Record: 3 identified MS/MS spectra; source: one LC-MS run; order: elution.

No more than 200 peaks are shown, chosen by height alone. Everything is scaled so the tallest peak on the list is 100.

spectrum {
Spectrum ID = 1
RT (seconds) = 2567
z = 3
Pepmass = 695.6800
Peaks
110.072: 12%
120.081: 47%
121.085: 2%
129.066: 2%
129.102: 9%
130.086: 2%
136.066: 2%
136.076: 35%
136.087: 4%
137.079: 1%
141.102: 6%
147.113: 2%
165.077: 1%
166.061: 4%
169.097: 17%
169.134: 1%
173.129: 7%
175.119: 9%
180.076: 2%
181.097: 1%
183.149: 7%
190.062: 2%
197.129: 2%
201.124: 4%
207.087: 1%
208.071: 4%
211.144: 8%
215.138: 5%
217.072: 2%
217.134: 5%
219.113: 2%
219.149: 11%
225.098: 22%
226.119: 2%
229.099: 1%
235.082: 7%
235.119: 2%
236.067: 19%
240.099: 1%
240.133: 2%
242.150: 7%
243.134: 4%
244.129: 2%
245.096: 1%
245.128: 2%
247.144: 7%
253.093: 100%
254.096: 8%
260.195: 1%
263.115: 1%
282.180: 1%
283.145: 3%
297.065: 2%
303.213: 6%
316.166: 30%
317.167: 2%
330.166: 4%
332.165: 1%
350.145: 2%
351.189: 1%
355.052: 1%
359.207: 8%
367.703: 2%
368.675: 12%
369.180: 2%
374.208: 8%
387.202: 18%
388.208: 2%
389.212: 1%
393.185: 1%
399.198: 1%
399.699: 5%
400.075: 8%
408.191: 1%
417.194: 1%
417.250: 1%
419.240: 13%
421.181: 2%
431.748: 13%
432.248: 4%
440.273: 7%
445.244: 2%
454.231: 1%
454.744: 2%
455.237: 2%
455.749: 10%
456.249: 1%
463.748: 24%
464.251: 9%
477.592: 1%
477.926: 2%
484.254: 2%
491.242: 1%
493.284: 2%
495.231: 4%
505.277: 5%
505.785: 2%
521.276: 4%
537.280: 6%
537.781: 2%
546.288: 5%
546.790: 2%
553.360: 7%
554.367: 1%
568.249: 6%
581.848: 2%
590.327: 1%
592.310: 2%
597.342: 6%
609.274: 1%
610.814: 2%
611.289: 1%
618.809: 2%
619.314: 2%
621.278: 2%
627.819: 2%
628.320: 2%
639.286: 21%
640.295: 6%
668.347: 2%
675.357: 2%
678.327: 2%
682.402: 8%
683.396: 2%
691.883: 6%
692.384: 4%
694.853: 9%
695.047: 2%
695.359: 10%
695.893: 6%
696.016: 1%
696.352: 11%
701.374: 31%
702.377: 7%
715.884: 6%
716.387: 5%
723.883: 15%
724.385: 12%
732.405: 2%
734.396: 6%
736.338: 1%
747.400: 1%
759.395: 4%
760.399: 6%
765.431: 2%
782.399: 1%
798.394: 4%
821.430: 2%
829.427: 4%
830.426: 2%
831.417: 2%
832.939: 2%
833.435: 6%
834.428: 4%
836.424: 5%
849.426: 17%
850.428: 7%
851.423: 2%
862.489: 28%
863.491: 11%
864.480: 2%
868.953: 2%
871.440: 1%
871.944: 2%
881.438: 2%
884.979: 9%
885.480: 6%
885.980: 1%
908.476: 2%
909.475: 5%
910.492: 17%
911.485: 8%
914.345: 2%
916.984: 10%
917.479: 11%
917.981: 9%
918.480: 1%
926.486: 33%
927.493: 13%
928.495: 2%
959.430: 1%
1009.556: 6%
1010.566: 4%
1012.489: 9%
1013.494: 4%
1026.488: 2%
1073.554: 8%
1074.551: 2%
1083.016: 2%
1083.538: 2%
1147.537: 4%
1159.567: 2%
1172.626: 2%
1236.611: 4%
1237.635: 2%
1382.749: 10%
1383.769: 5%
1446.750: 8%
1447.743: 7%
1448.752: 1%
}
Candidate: DHPAFAPLYFPM(ox)ELHRK, 0.90
Chemical formula: C98H141N25O24S
Theoretical neutral mass: 2084.0302 Da
Intensity explained: 68%
What each peak is: 110.07 -> Imm-H, 120.08 -> Imm-F, 121.09 -> Imm-F M+1, 129.10 -> y1-H2O, 130.09 -> y1-NH3, 136.08 -> Imm-Y, 137.08 -> Imm-Y M+1, 141.10 -> int. PA-CO, 147.11 -> y1, 169.10 -> int. PA, 183.15 -> int. PL-CO, 211.14 -> int. PL, 215.14 -> int. EL-CO, 217.13 -> int. FP-CO, 219.11 -> int. AF, 225.10 -> a2, 235.08 -> b2-H2O, 235.12 -> int. HP, 243.13 -> int. EL, 245.10 -> int. PM(ox), 245.13 -> int. FP, 253.09 -> b2, 254.10 -> b2 M+1, 282.18 -> int. APL, 303.21 -> y2, 316.17 -> int. PAF, 317.17 -> int. PAF M+1, 350.15 -> b3, 368.68 -> b7 2+, 369.18 -> b7 2+ M+1, 374.21 -> int. PLY, 387.20 -> int. PAFA, 388.21 -> int. PAFA M+1, 393.19 -> a4, 408.19 -> int. YFP, 421.18 -> b4, 431.75 -> y7-CH4SO 2+, 432.25 -> y7-CH4SO 2+ M+1, 440.27 -> y3, 445.24 -> int. APLY, 454.74 -> y7-H2O 2+, 455.24 -> y7-NH3 2+, 463.75 -> y7 2+, 464.25 -> y7 2+ M+1, 484.25 -> int. PAFAP, 521.28 -> int. PLYF, 537.28 -> y8 2+, 537.78 -> y8 2+ M+1, 553.36 -> y4, 554.37 -> y4 M+1, 568.25 -> b5, 597.34 -> int. PAFAPL, 611.29 -> a6, 618.81 -> y9 2+, 619.31 -> y9 2+ M+1, 621.28 -> b6-H2O, 639.29 -> b6, 640.30 -> b6 M+1, 675.36 -> y10 2+, 682.40 -> y5, 691.88 -> y11-CH4SO 2+, 692.38 -> y11-CH4SO 2+ M+1, 723.88 -> y11 2+, 724.39 -> y11 2+ M+1, 736.34 -> b7, 759.40 -> y12 2+, 765.43 -> y6-CH4SO, 821.43 -> a8, 829.43 -> y6, 830.43 -> y6 M+1, 831.42 -> b8-H2O, 832.94 -> y13 2+, 849.43 -> b8, 850.43 -> b8 M+1, 862.49 -> y7-CH4SO, 863.49 -> y7-CH4SO M+1, 884.98 -> y15-CH4SO 2+, 885.48 -> y15-CH4SO 2+ M+1, 885.98 -> y15-CH4SO 2+ M+2, 908.48 -> y7-H2O, 909.48 -> y7-NH3, 916.98 -> y15 2+, 917.48 -> y15 2+ M+1, 917.98 -> y15 2+ M+2, 918.48 -> y15 2+ M+3, 926.49 -> y7, 927.49 -> y7 M+1, 928.50 -> y7 M+2, 1009.56 -> y8-CH4SO, 1010.57 -> y8-CH4SO M+1, 1012.49 -> b9, 1013.49 -> b9 M+1, 1073.55 -> y8, 1074.55 -> y8 M+1, 1159.57 -> b10, 1172.63 -> y9-CH4SO, 1236.61 -> y9, 1382.75 -> y11-CH4SO, 1446.75 -> y11, 1447.74 -> y11 M+1, 1448.75 -> y11 M+2

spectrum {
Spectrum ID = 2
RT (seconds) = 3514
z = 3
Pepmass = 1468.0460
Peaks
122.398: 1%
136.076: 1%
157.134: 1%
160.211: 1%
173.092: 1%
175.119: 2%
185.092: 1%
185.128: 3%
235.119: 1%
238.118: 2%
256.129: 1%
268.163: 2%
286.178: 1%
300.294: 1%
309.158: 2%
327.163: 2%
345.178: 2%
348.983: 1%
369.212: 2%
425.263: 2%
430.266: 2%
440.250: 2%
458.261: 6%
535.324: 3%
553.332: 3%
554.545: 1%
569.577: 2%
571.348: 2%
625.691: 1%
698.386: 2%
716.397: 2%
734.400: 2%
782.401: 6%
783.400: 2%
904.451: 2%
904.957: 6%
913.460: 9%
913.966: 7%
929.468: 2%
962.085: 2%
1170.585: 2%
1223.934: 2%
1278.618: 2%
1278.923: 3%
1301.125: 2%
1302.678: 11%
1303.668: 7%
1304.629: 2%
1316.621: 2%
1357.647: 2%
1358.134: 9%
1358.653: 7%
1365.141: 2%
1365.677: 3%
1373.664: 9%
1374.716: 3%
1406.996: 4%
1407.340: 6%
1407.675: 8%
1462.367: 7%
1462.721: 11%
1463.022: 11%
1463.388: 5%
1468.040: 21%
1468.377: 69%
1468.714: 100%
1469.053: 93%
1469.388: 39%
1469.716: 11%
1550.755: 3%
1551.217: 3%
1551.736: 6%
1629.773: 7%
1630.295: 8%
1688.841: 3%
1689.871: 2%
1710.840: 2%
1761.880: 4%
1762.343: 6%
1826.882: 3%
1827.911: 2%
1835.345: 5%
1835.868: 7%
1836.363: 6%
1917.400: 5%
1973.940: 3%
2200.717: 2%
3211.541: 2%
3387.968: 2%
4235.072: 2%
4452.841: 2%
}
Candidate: LATTALYFTYSALEEEMERNKDHPAFAPLYFPMELHR, 0.90
Chemical formula: C202H297N49O58S2
Theoretical neutral mass: 4401.1239 Da
Intensity explained: 15%
What each peak is: 136.08 -> Imm-Y, 157.13 -> a2, 175.12 -> y1, 185.13 -> b2, 268.16 -> b3-H2O, 286.18 -> b3, 345.18 -> int. ATTA, 369.21 -> b4-H2O, 425.26 -> y3, 430.27 -> a5, 440.25 -> b5-H2O, 458.26 -> b5, 553.33 -> b6-H2O, 571.35 -> b6, 716.40 -> b7-H2O, 734.40 -> b7, 782.40 -> y6, 783.40 -> y6 M+1, 904.45 -> y15-H2O 2+, 904.96 -> y15-NH3 2+, 913.46 -> y15 2+, 913.97 -> y15 2+ M+1, 929.47 -> y7, 1302.68 -> y10, 1357.65 -> b23 2+, 1462.37 -> prec-NH3 3+, 1550.76 -> b27 2+, 1688.84 -> y14, 1710.84 -> y28 2+

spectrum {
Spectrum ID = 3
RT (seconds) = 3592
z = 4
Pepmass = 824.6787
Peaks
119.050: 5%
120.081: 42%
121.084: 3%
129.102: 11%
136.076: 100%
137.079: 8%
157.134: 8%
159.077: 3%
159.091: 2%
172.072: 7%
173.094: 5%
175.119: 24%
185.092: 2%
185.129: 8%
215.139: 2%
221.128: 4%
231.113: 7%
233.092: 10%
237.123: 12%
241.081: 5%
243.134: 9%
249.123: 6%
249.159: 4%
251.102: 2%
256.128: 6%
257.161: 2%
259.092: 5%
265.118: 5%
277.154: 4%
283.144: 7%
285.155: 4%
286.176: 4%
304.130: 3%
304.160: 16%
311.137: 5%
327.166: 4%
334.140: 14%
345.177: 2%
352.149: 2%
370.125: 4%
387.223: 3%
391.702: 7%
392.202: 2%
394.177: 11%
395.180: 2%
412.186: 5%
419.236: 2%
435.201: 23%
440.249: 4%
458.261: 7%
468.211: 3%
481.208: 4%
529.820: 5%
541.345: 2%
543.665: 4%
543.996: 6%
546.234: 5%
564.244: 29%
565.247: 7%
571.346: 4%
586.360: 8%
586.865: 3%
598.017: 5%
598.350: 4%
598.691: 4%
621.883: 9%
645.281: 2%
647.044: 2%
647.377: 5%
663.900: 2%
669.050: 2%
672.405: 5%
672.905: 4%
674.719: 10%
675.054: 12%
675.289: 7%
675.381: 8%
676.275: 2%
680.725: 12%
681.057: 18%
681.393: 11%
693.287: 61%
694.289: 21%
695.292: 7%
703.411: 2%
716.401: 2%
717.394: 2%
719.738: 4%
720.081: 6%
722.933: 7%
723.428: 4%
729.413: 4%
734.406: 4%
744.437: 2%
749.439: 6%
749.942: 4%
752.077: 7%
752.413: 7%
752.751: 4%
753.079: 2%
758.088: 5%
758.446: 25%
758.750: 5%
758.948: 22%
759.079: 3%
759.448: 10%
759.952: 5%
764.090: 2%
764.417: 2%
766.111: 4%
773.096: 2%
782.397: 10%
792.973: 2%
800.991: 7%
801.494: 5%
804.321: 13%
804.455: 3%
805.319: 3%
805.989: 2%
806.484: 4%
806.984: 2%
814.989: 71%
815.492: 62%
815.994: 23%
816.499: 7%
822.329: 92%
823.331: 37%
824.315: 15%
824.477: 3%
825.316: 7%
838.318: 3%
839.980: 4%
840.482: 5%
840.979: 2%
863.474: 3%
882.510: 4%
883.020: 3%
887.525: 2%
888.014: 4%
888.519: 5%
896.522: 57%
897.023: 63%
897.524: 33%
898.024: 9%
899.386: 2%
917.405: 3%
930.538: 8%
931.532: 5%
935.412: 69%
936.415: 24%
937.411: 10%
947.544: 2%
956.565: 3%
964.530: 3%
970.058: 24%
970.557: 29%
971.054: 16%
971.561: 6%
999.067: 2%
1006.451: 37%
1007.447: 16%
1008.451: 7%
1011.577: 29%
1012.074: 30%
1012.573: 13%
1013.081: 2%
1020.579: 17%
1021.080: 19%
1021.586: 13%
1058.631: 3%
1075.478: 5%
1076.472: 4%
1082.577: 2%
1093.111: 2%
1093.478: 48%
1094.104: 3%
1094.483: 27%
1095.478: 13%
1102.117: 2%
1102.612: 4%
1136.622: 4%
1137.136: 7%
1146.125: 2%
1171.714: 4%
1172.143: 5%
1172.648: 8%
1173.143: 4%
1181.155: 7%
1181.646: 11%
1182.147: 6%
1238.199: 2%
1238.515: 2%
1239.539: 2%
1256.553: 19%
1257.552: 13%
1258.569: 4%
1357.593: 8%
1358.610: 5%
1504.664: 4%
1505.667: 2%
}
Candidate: GNIKKELFKLATTALYFTYSALEEEMER, 0.99
Chemical formula: C150H235N35O46S
Theoretical neutral mass: 3294.6846 Da
Intensity explained: 84%
What each peak is: 120.08 -> Imm-F, 121.08 -> Imm-F M+1, 136.08 -> Imm-Y, 137.08 -> Imm-Y M+1, 157.13 -> int. LA-CO, 159.08 -> int. SA, 172.07 -> b2, 173.09 -> int. AT, 175.12 -> y1, 185.13 -> int. LA, 215.14 -> int. EL-CO, 221.13 -> int. FT-CO, 231.11 -> int. FT-H2O, 233.09 -> int. YS-H2O, 237.12 -> int. TY-CO, 241.08 -> int. EE-H2O, 243.13 -> int. EL, 249.12 -> int. FT, 249.16 -> int. LY-CO, 251.10 -> int. YS, 257.16 -> a3, 259.09 -> int. EE, 265.12 -> int. TY, 277.15 -> int. LY, 283.14 -> int. YF-CO, 285.16 -> b3, 286.18 -> int. LAT, 304.16 -> y2, 311.14 -> int. YF, 334.14 -> int. TYS-H2O, 345.18 -> int. ATTA, 352.15 -> int. TYS, 387.22 -> int. LATT, 394.18 -> int. YFT-H2O, 395.18 -> int. YFT-H2O M+1, 412.19 -> int. YFT, 435.20 -> y3, 468.21 -> y7 2+, 529.82 -> b9 2+, 541.35 -> b5, 543.67 -> b15 3+, 544.00 -> b15 3+ M+1, 546.23 -> y4-H2O, 564.24 -> y4, 565.25 -> y4 M+1, 586.36 -> b10 2+, 586.87 -> b10 2+ M+1, 598.02 -> b16 3+, 598.35 -> b16 3+ M+1, 621.88 -> b11 2+, 647.04 -> b17 3+, 663.90 -> b12-NH3 2+, 672.41 -> b12 2+, 672.91 -> b12 2+ M+1, 680.73 -> b18 3+, 681.06 -> b18 3+ M+1, 681.39 -> b18 3+ M+2, 693.29 -> y5, 694.29 -> y5 M+1, 695.29 -> y5 M+2, 722.93 -> b13 2+, 749.44 -> b14-H2O 2+, 749.94 -> b14-H2O 2+ M+1, 758.45 -> b14 2+, 758.95 -> b14 2+ M+1, 759.45 -> b14 2+ M+2, 759.95 -> b14 2+ M+3, 764.09 -> b20 3+, 804.32 -> y6-H2O, 805.32 -> y6-H2O M+1, 805.99 -> b15-H2O 2+, 806.48 -> b15-NH3 2+, 806.98 -> b15-NH3 2+ M+1, 814.99 -> b15 2+, 815.49 -> b15 2+ M+1, 815.99 -> b15 2+ M+2, 816.50 -> b15 2+ M+3, 822.33 -> y6, 823.33 -> y6 M+1, 887.53 -> b16-H2O 2+, 888.01 -> b16-NH3 2+, 888.52 -> b16-NH3 2+ M+1, 896.52 -> b16 2+, 897.02 -> b16 2+ M+1, 897.52 -> b16 2+ M+2, 898.02 -> b16 2+ M+3, 917.41 -> y7-H2O, 930.54 -> b8, 935.41 -> y7, 936.42 -> y7 M+1, 937.41 -> y7 M+2, 970.06 -> b17 2+, 970.56 -> b17 2+ M+1, 971.05 -> b17 2+ M+2, 971.56 -> b17 2+ M+3, 1006.45 -> y8, 1007.45 -> y8 M+1, 1008.45 -> y8 M+2, 1011.58 -> b18-H2O 2+, 1012.07 -> b18-H2O 2+ M+1, 1012.57 -> b18-H2O 2+ M+2, 1013.08 -> b18-H2O 2+ M+3, 1020.58 -> b18 2+, 1021.08 -> b18 2+ M+1, 1021.59 -> b18 2+ M+2, 1058.63 -> b9, 1075.48 -> y9-H2O, 1076.47 -> y9-H2O M+1, 1093.11 -> b19-H2O 2+, 1093.48 -> y9, 1094.48 -> y9 M+1, 1095.48 -> y9 M+2, 1102.12 -> b19 2+, 1102.61 -> b19 2+ M+1, 1136.62 -> b20-H2O 2+, 1171.71 -> b10, 1172.14 -> b21-H2O 2+, 1172.65 -> b21-H2O 2+ M+1, 1173.14 -> b21-H2O 2+ M+2, 1181.16 -> b21 2+, 1256.55 -> y10, 1257.55 -> y10 M+1, 1357.59 -> y11, 1504.66 -> y12, 1505.67 -> y12 M+1

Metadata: Source species: Homo sapiens. Enzymatic digestion was performed using trypsin. Fragmentation | HCD.